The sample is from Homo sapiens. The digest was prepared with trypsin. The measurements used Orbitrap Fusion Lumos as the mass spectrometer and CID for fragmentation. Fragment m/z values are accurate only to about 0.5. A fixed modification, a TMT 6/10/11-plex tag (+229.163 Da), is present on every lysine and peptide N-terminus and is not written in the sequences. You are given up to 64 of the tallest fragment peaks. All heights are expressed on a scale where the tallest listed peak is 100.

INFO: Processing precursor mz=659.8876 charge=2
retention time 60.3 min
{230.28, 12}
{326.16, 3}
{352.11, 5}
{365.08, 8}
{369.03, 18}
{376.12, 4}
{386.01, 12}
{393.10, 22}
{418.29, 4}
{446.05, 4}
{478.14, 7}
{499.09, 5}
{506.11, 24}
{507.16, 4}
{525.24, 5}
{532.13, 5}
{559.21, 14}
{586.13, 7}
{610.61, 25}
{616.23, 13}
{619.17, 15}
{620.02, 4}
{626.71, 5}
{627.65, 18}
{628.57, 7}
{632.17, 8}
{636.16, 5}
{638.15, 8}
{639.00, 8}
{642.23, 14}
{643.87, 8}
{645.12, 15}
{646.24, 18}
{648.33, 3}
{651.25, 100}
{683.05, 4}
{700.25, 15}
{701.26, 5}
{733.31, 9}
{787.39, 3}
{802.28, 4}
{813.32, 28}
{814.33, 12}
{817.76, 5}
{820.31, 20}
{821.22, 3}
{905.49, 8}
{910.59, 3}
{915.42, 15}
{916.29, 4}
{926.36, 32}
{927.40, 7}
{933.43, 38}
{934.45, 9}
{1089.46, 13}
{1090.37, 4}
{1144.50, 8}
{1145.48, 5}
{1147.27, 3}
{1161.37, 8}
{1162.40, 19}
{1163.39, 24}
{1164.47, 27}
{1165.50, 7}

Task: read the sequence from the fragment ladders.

From precursor m/z 659.8876 and charge 2+, the neutral mass comes to 1317.761 Da.

y-ion series, C-terminus onward, starting at 19.018 (water plus a proton):
y(n) 386.01: +366.99 = an open gap
y(n) 499.09: +113.08 = L/I
y(n) 586.13: +87.04 = S
y(n) 700.25: +114.12 = N
y(n) 813.32: +113.07 = L/I
y(n) 926.36: +113.04 = L/I
End of the y ladder to MH+: 392.41 = Y with the terminal +229.16

Starting from a proton (1.007), the b series reads from the N-terminus:
b1 393.10: +392.09 = Y with the terminal +229.16
b2 506.11: +113.01 = L/I
b3 619.17: +113.06 = L/I
b4 733.31: +114.14 = N
b5 820.31: +87.00 = S
b6 933.43: +113.12 = L/I
b8 1144.50: +211.07 = a mass that would fit N + P
Last b -> MH+ - H2O (whole peptide): 156.26 = R

That gives YLLNSL[211.07]R; these steps do not settle the rest. Leu and Ile weigh the same, so both are written L.

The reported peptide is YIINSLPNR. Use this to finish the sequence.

211.07 Da is PN, whose residues add up to 211.096.
Peptide mass: 1317.761 Da (calculated).

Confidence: confident
Assigned peaks:
386.01 y3 +PNR
499.09 y4 +L
586.13 y5 +S
700.25 y6 +N
813.32 y7 +I
926.36 y8 +I
393.10 b1 +Y
506.11 b2 +I
619.17 b3 +I
733.31 b4 +N
820.31 b5 +S
933.43 b6 +L
1144.50 b8 +PN
369.03 y3-NH3
802.28 b5-H2O
915.42 b6-H2O
365.08 a1
478.14 a2
905.49 a6
507.16 b2 iso1
620.02 b3 iso1
701.26 y6 iso1
814.33 y7 iso1
821.22 b5 iso1
927.40 y8 iso1
934.45 b6 iso1
1145.48 b8 iso1